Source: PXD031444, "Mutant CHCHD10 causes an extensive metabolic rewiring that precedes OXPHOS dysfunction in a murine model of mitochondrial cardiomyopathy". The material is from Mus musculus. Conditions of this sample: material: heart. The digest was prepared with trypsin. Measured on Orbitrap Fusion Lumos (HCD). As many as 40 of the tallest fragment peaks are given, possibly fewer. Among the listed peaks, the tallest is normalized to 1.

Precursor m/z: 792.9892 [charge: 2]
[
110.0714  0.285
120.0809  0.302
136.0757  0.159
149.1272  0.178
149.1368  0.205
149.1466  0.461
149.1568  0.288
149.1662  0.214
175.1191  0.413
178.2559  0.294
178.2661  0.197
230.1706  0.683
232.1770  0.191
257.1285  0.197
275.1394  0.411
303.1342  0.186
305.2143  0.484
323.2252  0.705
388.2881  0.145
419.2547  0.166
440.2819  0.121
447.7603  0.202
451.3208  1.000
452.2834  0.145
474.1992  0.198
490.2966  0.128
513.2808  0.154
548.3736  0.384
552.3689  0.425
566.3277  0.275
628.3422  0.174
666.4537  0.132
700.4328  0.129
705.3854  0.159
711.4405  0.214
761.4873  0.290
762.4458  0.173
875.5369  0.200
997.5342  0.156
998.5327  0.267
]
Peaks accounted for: cleaved tag 305.2143, b1 419.2547, y1 451.3208, b2 490.2966, y3 711.4405
Possible sequences:
1. [TMTpro]-NALSLAM[Oxidation]LK[TMTpro]: 60%
2. something unlisted: 40%